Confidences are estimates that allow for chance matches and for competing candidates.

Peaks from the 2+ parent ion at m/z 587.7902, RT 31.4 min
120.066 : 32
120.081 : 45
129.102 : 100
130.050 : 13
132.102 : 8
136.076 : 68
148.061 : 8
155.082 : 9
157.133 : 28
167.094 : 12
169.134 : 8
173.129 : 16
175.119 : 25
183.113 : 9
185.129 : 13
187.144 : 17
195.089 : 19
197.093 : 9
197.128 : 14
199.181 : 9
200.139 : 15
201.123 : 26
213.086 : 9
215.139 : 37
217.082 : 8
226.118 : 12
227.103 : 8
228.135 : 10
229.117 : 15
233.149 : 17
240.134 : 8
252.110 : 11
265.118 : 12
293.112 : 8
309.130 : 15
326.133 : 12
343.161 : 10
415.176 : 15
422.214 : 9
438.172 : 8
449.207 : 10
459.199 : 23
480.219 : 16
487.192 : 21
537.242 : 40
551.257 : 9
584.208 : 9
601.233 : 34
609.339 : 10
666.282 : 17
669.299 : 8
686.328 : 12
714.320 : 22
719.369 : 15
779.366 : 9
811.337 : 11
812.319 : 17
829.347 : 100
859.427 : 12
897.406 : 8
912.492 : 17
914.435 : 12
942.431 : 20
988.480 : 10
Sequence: YEGHNIDILT
Certainty: almost certain, 99%
Competing matches: n/a
Precursor mass error: -0.6 ppm | Cleavages seen: 7 of 9 | Observed mass: 1173.566 Da | Termini: one end was not made by the enzyme
Marked peaks: y1 120.066 | imm. Y 136.076 | y2-H2O 215.139 | y2 233.149 | a2 265.118 | b2 293.112 | int. GHN 309.130 | int. NID 343.161 | b7²⁺ 415.176 | int. GHNI 422.214 | int. EGHN 438.172 | a4 459.199 | int. HNID 480.219 | b4 487.192 | b5-NH3 584.208 | b5 601.233 | a6 686.328 | b6 714.320 | b7-H2O 811.337 | b7-NH3 812.319 | b7 829.347 | a8 914.435 | b8 942.431

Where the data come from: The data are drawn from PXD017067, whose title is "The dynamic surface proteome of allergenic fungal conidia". Sample details: organism: Alternaria alternata; material: resting conidia. Digestion protease: trypsin. The instrument in this experiment was Q Exactive.